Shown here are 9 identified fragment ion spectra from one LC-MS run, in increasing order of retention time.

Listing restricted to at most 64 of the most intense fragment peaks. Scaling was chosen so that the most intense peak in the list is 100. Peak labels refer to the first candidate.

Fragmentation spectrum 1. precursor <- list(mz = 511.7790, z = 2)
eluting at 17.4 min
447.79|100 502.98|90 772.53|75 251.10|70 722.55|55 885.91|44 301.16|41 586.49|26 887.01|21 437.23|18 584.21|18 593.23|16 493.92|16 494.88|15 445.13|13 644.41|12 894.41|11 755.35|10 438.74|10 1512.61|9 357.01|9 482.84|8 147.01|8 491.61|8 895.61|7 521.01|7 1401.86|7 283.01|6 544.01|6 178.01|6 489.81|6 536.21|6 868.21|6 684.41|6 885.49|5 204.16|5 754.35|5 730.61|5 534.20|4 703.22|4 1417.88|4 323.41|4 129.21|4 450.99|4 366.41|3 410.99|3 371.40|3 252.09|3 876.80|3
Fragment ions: 502.98: p-H2O++, 772.53: y7, 251.10: b2, 722.55: b6, 885.91: y8, 301.16: y3, 586.49: y5, 887.01: y8 isotope, 437.23: b4, 593.23: b5, 755.35: y7-NH3, 438.74: b8++, 147.01: y1, 684.41: y6-NH3, 204.16: y2, 754.35: y7-H2O, 129.21: y1-H2O
Assignment: HIADREPGK [confident]

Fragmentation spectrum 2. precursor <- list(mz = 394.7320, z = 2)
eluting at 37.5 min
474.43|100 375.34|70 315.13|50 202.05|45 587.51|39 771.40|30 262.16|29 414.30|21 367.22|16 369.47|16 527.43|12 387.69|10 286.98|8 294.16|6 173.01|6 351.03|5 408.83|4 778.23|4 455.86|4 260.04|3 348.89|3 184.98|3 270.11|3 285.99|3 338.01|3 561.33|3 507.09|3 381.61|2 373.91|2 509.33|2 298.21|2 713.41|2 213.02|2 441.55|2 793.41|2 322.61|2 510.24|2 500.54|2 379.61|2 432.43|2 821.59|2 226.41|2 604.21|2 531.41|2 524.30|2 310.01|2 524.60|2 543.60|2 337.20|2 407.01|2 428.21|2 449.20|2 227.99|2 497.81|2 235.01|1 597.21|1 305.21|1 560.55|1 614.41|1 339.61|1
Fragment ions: 474.43: y4, 375.34: y3, 315.13: b3, 202.05: b2, 587.51: y5, 262.16: y2, 414.30: b4, 527.43: b5, 509.33: b5-H2O, 298.21: b3-NH3
Assignment: SNIVLSR [confident]

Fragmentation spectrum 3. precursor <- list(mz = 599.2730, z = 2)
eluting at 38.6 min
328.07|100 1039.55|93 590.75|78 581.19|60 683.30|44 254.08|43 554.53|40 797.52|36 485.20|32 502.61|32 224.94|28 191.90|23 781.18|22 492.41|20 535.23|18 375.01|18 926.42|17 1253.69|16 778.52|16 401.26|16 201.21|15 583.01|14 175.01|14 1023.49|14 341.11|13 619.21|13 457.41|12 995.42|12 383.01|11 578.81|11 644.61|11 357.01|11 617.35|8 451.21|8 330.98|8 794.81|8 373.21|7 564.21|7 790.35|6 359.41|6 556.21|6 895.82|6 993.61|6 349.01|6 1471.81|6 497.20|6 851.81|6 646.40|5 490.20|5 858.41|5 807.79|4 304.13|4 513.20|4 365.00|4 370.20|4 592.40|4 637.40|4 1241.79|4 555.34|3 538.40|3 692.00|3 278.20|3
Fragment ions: 1039.55: y8, 590.75: p-H2O++, 683.30: y5, 254.08: b3-H2O, 797.52: y6, 926.42: y7, 401.26: b4, 175.01: y1, 1023.49: b9, 790.35: b7-NH3, 497.20: b5-H2O, 304.13: y2
Assignment: ASIENEYSER [confident]

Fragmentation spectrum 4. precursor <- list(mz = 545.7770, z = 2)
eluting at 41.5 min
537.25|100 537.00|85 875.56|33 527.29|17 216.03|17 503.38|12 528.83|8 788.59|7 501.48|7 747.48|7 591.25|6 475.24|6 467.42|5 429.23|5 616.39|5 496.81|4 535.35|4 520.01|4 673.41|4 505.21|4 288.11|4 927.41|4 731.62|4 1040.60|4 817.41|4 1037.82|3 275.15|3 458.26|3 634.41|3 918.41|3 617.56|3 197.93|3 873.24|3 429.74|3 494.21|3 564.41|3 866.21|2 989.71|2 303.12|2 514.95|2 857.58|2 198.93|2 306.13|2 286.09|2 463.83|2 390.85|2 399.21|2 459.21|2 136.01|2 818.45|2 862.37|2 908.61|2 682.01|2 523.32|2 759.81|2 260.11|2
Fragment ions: 537.25: p-H2O++, 875.56: y8, 216.03: b2, 503.38: y4, 788.59: y7, 475.24: b5, 616.39: y5, 927.41: b9-NH3, 731.62: y6, 275.15: a3, 458.26: b5-NH3, 989.71: y9, 303.12: b3, 857.58: y8-H2O, 286.09: b3-NH3
Assignment: TNSGDLENLK [confident]

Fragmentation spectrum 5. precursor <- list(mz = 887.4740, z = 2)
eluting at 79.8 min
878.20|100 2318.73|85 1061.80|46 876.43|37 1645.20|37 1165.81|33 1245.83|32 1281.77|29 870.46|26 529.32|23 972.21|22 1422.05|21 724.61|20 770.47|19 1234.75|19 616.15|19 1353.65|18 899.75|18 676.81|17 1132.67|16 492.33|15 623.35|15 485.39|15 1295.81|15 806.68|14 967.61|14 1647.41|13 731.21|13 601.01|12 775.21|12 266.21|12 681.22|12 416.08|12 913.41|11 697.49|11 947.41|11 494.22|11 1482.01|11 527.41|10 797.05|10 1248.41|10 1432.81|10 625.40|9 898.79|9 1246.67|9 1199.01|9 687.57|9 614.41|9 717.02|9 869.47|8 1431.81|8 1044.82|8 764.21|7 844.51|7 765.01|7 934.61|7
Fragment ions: 878.20: p-H2O++, 1061.80: y9, 876.43: b8, 1245.83: y11, 529.32: b5, 616.15: y5, 1132.67: y10, 623.35: y11++, 681.22: y12++, 416.08: y3, 625.40: b6-NH3, 898.79: y8, 1246.67: y11 isotope, 687.57: y6, 614.41: a6, 1431.81: y13, 1044.82: y9-NH3
Assignment: IDNADLAYPNAEAIRK [confident]

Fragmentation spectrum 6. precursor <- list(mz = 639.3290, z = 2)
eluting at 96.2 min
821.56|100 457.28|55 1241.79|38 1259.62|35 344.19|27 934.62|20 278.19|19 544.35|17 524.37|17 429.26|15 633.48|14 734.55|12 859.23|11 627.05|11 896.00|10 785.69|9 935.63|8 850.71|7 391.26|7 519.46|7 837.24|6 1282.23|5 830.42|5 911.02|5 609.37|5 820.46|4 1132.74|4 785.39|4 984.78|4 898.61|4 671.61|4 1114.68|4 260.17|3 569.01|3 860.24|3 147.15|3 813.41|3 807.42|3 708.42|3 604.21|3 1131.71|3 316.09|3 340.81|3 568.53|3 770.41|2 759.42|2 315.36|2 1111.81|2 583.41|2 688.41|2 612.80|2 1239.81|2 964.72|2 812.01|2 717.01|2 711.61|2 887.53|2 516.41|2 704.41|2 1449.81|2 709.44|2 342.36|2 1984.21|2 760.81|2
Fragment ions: 821.56: y8, 457.28: b4, 344.19: b3, 934.62: y9, 278.19: y2, 544.35: b5, 524.37: y10++, 429.26: a4, 633.48: y6, 734.55: y7, 935.63: y9 isotope, 391.26: y3, 519.46: y5, 830.42: b8, 1114.68: b11-NH3, 260.17: y2-H2O, 147.15: y1, 813.41: b8-NH3, 1131.71: b11, 316.09: a3, 759.42: b7, 887.53: b9
Assignment: DDLISTNAGIMK [confident]

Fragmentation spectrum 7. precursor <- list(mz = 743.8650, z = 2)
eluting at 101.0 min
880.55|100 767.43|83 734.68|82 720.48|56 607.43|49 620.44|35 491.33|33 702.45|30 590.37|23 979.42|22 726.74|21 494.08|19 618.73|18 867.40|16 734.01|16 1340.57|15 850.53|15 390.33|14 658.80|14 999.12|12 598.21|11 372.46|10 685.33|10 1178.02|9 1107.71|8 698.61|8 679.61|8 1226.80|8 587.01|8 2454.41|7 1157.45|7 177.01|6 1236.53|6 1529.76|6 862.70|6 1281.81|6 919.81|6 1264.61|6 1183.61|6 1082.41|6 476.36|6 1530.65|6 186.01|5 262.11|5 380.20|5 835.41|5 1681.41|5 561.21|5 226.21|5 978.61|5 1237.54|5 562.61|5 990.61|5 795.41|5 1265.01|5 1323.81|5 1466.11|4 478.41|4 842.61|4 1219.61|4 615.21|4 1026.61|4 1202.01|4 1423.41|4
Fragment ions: 880.55: y7, 767.43: y6, 734.68: p-H2O++, 720.48: b6, 607.43: b5, 620.44: y5, 491.33: y4, 702.45: b6-H2O, 590.37: b5-NH3, 979.42: b8-NH3, 618.73: y10++, 867.40: b7, 1340.57: b11, 850.53: b7-NH3, 390.33: y3, 1107.71: y9, 476.36: b4-H2O, 262.11: y2, 380.20: b3, 978.61: b8-H2O, 1323.81: b11-NH3, 1219.61: y10-NH3
Assignment: SYENIIFETQDK [confident]

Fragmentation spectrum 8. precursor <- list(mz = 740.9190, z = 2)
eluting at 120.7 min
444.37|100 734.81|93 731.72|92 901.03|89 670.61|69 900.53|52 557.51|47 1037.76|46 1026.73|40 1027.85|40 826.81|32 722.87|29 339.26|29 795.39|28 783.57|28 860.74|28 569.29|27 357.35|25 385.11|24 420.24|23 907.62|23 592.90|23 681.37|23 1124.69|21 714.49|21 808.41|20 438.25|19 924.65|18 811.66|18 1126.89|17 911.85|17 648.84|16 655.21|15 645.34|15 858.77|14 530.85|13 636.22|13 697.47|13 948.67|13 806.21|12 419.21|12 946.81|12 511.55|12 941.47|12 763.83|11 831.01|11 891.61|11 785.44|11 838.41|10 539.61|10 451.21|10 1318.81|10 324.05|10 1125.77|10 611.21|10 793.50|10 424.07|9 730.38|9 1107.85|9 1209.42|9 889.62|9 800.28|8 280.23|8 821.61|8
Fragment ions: 444.37: y4, 731.72: p-H2O++, 670.61: y6, 557.51: y5, 1037.76: b10, 1026.73: y9, 339.26: b4-NH3, 783.57: y7, 357.35: y3, 907.62: b9-NH3, 681.37: b7-NH3, 1124.69: b11, 438.25: b5-NH3, 924.65: b9, 697.47: y13++, 1125.77: y10, 793.50: b8-H2O
Assignment: SPGNVDQIILSPIK [confident]

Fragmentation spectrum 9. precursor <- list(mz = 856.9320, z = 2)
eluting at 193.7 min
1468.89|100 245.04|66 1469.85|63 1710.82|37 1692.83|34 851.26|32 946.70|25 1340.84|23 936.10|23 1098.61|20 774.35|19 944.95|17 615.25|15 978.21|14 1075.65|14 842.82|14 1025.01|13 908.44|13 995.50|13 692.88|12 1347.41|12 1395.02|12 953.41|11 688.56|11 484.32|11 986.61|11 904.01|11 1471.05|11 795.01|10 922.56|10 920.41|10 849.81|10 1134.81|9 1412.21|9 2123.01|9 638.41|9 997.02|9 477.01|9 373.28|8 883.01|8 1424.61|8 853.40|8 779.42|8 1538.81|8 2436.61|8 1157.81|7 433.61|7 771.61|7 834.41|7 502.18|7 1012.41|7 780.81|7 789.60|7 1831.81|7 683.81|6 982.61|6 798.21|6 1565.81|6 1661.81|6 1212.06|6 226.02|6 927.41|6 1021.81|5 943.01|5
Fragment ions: 1468.89: b12, 245.04: y2, 1469.85: b12 isotope, 1340.84: b11, 1098.61: b9, 774.35: y13-H2O++ or b13-H2O++, 615.25: y5, 484.32: y4-H2O, 373.28: y3, 502.18: y4
Assignment: FFGDILYEIIEKPE [fairly confident]

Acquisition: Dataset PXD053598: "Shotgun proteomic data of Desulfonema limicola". The material is from Desulfonema limicola str. Jadebusen. The sample: strain: Jadebusen; material: cells; extract: whole-cell urea/thiourea lysate, tryptic in-solution digest (shotgun). Digestion protease: trypsin. Acquisition was done on Bruker Daltonics amaZon series. Expect fragment mass errors of up to 0.5 m/z.